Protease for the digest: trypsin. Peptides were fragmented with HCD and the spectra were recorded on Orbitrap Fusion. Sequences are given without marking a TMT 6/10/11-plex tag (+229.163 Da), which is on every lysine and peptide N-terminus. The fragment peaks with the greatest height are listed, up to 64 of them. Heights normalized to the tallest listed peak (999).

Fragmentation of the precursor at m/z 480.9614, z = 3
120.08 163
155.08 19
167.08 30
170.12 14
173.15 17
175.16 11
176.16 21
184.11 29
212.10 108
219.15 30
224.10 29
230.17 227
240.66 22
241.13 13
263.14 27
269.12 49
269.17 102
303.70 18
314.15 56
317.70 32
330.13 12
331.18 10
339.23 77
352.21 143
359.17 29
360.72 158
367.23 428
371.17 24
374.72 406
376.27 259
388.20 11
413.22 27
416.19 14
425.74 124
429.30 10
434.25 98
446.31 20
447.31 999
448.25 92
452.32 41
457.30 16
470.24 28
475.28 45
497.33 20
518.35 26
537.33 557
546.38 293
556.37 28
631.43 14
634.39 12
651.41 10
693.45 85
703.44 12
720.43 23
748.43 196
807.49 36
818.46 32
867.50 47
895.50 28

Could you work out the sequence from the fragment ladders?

A precursor at m/z 480.9614 with charge 3+ means a neutral mass of 1439.862 Da.

The y ladder begins at 19.018 (water plus a proton) and is read from the C-terminus:
y1 376.27: +357.25 = K(+229.16)
y2 447.31: +71.04 = A
y3 546.38: +99.07 = V
y4 693.45: +147.07 = F
y5 807.49: +114.04 = N
From the last y ion to the whole peptide (MH+): 633.38 = a gap, left open

b ladder (N-terminus first), start = proton (1.007):
b1 367.23: +366.22 = H with the terminal +229.16
b3 537.33: +170.10 = a gap that could be A + V, or G + L/I
b4 634.39: +97.06 = P
b5 748.43: +114.04 = N
b6 895.50: +147.07 = F
Between the last b ion and the whole peptide (MH+ - H2O): 527.36 = a gap, left open

Combined: H<170.10>PNFVAK. These steps give only the mass of each gap.

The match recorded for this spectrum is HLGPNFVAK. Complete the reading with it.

The gap of 170.10 is LG, calculated 170.106.
Its calculated mass is 1439.865 Da, and the precursor gives 1439.862.

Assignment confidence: 99%
Fragment assignments:
120.08 → imm F
155.08 → internal GP
184.11 → internal PN-CO
212.10 → internal PN
230.17 → tag ion
240.66 → b2(2+)
269.12 → internal GPN
269.17 → b3(2+)
317.70 → b4(2+)
339.23 → a1
359.17 → internal PNF
367.23 → b1
374.72 → b5(2+)
376.27 → y1
416.19 → internal GPNF
429.30 → y2-H2O
447.31 → y2
448.25 → b6(2+)
452.32 → a2
537.33 → b3
546.38 → y3
634.39 → b4
693.45 → y4
720.43 → a5
748.43 → b5
807.49 → y5
867.50 → a6
895.50 → b6